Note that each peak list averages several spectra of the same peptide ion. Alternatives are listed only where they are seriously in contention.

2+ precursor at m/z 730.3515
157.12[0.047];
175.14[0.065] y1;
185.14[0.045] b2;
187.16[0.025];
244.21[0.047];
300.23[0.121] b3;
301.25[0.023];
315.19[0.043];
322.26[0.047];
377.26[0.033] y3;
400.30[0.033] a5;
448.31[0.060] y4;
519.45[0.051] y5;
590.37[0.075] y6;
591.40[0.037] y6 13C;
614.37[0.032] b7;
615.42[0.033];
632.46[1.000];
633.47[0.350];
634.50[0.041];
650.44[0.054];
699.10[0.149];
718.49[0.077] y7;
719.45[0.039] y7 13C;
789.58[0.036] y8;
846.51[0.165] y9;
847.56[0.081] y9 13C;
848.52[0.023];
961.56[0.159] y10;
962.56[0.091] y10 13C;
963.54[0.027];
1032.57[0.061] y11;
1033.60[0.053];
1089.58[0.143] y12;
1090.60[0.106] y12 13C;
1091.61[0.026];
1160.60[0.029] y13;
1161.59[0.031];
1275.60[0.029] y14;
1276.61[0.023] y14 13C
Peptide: LADAGADGAQAAAAMR
Certainty: very high
Mods: none | Calculated mass: 1458.6885 Da | Matched intensity: 44% | Backbone bonds with an ion: 13 of 15 | Residues whose order the peaks leave open: L1-A2, A14-M15

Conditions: Sample: Zea mays. Precursors were fragmented using HCD. Fragments were measured at unit resolution, so match them within 0.5 m/z.